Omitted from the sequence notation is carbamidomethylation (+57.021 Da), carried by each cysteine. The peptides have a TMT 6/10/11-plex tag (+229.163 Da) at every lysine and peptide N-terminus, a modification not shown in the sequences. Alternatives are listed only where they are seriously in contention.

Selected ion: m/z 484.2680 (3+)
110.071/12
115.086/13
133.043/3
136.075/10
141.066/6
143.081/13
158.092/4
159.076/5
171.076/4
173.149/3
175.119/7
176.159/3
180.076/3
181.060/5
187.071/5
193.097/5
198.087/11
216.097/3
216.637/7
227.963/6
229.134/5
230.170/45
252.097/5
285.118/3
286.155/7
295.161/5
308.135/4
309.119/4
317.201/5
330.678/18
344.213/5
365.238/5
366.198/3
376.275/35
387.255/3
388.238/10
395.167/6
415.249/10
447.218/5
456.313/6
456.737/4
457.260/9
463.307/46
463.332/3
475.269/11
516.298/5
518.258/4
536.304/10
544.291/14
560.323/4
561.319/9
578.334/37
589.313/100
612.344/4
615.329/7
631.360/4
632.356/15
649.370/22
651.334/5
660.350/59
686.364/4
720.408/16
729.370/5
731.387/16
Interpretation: SASNAAAADSK
Confidence in the match: 0.99
Elemental formula: C54[13C]8H105N15[15N]2O22 | Bond coverage: 10 of 10 | Protein: Ciz1 zinc finger protein, isoform A (Ciz1, Q9VT61) | Location: 909-919 | Order not fixed by the main ion series: none
Ion assignments: [(376.275, "y1"), (463.307, "y2"), (578.334, "y3"), (649.370, "y4"), (720.408, "y5"), (317.201, "b1"), (388.238, "b2"), (475.269, "b3"), (589.313, "b4"), (660.350, "b5"), (731.387, "b6"), (560.323, "y3-18"), (631.360, "y4-18"), (457.260, "b3-18"), (561.319, "a4"), (632.356, "a5"), (115.086, "internal-AA-28"), (141.066, "internal-AS-18"), (143.081, "internal-AA"), (159.076, "internal-AS"), (187.071, "internal-AD"), (230.170, "whole tag")]

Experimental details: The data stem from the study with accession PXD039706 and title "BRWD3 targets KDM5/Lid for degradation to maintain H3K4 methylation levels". The sample derives from Drosophila melanogaster. Sample details: material: embryos; time: 18-24 h after egg laying; extract: anti-HA immunoprecipitation; mixed conditions: BRWD3-HA IP and Oregon-R control IP, 3 replicates each. Protein digestion was performed with trypsin. Run on Orbitrap Fusion, fragmented with HCD.